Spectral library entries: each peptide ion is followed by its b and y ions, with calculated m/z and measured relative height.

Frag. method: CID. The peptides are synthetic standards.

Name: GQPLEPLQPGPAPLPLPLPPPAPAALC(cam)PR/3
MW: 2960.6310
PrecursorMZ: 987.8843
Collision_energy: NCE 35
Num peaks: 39
392.710 4 y7(2+)
396.224 2 b4
432.202 1 y3
476.755 2 y9(2+)
525.267 31 b5
545.286 2 y4
573.808 100 y11(2+)
616.324 3 y5
630.350 1 y12(2+)
678.876 32 y13(2+)
687.361 2 y6
735.404 6 b7
784.413 34 y7
840.487 4 y16(2+)
855.451 2 y8
863.462 54 b8
889.013 14 y17(2+)
924.532 6 y18(2+)
952.503 19 y9
960.515 7 b9
973.058 8 y19(2+)
1001.569 3 y20(2+)
1017.536 5 b10
1049.556 61 y10
1114.125 4 y22(2+)
1114.589 5 b11
1146.609 54 y11
1170.667 2 y23(2+)
1185.626 7 b12
1219.193 23 y24(2+)
1259.693 12 y12
1282.679 2 b13
1283.714 7 y25(2+)
1340.256 1 y26(2+)
1356.746 13 y13
1388.783 1 y27(2+)
1395.763 18 b14
1605.900 17 b16
1816.037 19 b18

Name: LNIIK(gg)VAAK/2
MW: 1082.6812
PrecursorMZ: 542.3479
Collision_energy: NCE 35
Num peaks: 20
218.150 13 y2
228.134 66 b2
289.187 15 y3
341.218 47 b3
372.242 5 y6(2+)
388.255 24 y4
398.258 2 b6(2+)
428.784 28 y7(2+)
433.777 3 b7(2+)
454.302 14 b4
469.295 6 b8(2+)
485.806 59 y8(2+)
630.393 75 y5
696.440 14 b5
743.477 100 y6
795.509 13 b6
856.561 75 y7
866.546 23 b7
937.583 22 b8
970.604 4 y8

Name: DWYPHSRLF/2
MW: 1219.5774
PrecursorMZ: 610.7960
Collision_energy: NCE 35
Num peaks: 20
279.170 2 y2
302.114 31 b2
330.185 20 y5(2+)
350.148 2 b5(2+)
378.711 18 y6(2+)
435.271 3 y3
460.243 21 y7(2+)
465.177 8 b3
471.714 11 b7(2+)
522.303 10 y4
528.257 30 b8(2+)
553.283 20 y8(2+)
562.230 2 b4
659.362 8 y5
699.289 5 b5
756.415 100 y6
786.321 2 b6
919.478 12 y7
942.422 3 b7
1055.506 3 b8

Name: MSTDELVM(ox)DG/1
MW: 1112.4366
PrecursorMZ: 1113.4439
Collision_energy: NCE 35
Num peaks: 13
338.102 7 y3
435.154 2 b4
437.170 4 y4
550.254 13 y5
564.197 4 b5
677.281 30 b6
679.297 11 y6
776.349 94 b7
794.324 5 y7
895.371 26 y8
923.385 62 b8
982.403 1 y9
1038.412 100 b9

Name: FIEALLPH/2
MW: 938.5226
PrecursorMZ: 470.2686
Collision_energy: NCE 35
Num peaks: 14
156.077 3 y1
253.130 14 y2
261.160 38 b2
340.192 2 y6(2+)
366.214 26 y3
390.202 11 b3
396.734 6 y7(2+)
461.239 25 b4
479.298 10 y4
550.335 22 y5
574.324 19 b5
679.377 100 y6
687.408 6 b6
792.461 2 y7